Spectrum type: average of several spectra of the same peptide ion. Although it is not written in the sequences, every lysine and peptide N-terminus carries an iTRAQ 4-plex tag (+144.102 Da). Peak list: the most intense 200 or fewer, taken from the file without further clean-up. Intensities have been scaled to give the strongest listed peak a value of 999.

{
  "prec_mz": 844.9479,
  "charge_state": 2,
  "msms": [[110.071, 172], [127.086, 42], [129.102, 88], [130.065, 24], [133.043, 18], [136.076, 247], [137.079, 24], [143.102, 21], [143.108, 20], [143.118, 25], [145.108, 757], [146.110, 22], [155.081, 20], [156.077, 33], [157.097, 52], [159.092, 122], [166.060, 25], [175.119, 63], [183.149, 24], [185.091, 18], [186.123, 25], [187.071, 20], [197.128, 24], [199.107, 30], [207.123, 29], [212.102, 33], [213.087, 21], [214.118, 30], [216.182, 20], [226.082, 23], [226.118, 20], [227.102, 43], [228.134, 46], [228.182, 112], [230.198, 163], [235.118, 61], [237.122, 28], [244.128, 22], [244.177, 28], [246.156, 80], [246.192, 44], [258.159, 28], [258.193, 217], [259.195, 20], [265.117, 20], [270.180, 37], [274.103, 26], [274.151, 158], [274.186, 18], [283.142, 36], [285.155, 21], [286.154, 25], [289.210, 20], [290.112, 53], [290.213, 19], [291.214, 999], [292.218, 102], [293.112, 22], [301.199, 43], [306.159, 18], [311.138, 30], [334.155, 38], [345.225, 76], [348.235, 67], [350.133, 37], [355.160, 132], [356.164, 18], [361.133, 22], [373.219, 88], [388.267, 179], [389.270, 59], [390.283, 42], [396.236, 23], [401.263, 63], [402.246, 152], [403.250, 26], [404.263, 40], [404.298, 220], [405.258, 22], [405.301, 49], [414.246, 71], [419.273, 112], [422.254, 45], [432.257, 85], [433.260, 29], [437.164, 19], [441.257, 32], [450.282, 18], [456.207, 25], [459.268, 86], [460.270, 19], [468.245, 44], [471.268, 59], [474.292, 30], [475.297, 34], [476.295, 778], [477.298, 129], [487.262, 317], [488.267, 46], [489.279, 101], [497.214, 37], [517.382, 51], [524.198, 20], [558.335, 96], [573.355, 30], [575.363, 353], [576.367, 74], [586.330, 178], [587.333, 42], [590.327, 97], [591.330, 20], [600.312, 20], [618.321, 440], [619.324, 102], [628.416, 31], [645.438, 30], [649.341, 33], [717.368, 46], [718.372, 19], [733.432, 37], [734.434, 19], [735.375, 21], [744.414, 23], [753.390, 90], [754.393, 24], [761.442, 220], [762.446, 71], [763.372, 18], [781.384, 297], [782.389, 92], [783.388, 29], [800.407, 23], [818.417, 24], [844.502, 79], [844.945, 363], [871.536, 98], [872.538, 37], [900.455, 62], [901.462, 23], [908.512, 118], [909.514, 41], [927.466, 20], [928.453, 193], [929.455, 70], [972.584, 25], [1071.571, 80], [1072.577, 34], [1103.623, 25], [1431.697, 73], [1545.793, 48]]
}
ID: LSSGEYFWVGQK
P(correct): 99%
Modifications: only the fixed ones | Elemental formula: C74[13C]6H117N17[15N]2O21 | Monoisotopic mass: 1687.8813 Da | Share of listed intensity explained: 67% | Bonds covered: 11 of 11 | Stretches of unproven order: none
Ions assigned:
int VG-CO	129.102
immonium Y	136.076
immonium Y iso1	137.079
whole tag	145.108
whole tag iso1	146.110
int VG	157.097
immonium W	159.092
int GE	187.071
a1	230.198
int WV-CO	258.159
b1	258.193
b1 iso1	259.195
int EY-CO	265.117
int SGE	274.103
y1-NH3	274.186
int YF-CO	283.142
int VGQ	285.155
int WV	286.154
y1	291.214
y1 iso1	292.218
int EY	293.112
int FW-CO	306.159
int YF	311.138
int FW	334.155
b2	345.225
int GEY	350.133
int SSGE	361.133
y2-H2O	401.263
y2-NH3	402.246
y2-NH3 iso1	403.250
a3	404.263
b3-H2O	414.246
y2	419.273
b3	432.257
b3 iso1	433.260
int SGEY	437.164
y3-NH3	459.268
y3-NH3 iso1	460.270
b4-H2O	471.268
y3	476.295
y3 iso1	477.298
b4	489.279
int YFW	497.214
y4-NH3	558.335
y4	575.363
y4 iso1	576.367
a5	590.327
a5 iso1	591.330
b5-H2O	600.312
b5	618.321
b5 iso1	619.324
y5-NH3	744.414
a6	753.390
a6 iso1	754.393
y5	761.442
y5 iso1	762.446
b6-H2O	763.372
b6	781.384
b6 iso1	782.389
b6 iso2	783.388
parent^2	844.945
a7	900.455
a7 iso1	901.462
y6	908.512
y6 iso1	909.514
b7	928.453
b7 iso1	929.455
y7	1071.571
y7 iso1	1072.577
y11	1431.697

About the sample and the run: In terms of species, the sample is from Plasmodium falciparum. Fragmentation technique: HCD.